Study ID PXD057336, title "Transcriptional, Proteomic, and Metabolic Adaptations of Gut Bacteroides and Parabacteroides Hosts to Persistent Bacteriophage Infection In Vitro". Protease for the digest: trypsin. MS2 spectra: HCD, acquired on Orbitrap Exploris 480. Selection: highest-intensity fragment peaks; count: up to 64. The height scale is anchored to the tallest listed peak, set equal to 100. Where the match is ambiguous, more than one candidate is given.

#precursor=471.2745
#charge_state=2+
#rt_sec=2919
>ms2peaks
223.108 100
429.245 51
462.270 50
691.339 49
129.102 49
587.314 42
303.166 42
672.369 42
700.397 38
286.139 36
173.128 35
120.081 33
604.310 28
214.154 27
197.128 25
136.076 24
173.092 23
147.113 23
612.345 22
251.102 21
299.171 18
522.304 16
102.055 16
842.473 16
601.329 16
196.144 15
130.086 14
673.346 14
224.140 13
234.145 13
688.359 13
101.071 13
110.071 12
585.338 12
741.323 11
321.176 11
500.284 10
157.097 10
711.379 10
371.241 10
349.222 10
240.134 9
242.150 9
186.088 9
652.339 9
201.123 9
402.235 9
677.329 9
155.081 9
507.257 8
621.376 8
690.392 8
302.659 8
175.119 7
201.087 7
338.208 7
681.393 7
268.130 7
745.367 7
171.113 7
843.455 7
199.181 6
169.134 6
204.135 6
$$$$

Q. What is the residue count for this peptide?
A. Residues: 11.

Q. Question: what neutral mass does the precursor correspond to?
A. Result 940.534 Da; calc: (m/z − 1.00728) × 2.

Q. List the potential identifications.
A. VGISGVPGAGK, 99%

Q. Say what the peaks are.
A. a2 at 129.10 | y1-NH3 at 130.09 | y1 at 147.11 | b2 at 157.10 | internal GAG at 186.09 | y2 at 204.14 | y5 at 429.25 | precursor-H2O^2 at 462.27 | y7 at 585.34 | y8 at 672.37 | y10 at 842.47
Another precursor seems to contribute: SYSPWSSK, 2+, precursor 471.22. Ions: y2 at 234.15 | b2 at 251.10 | y3 at 321.18 | y4 at 507.26 | y5 at 604.31 | y6 at 691.34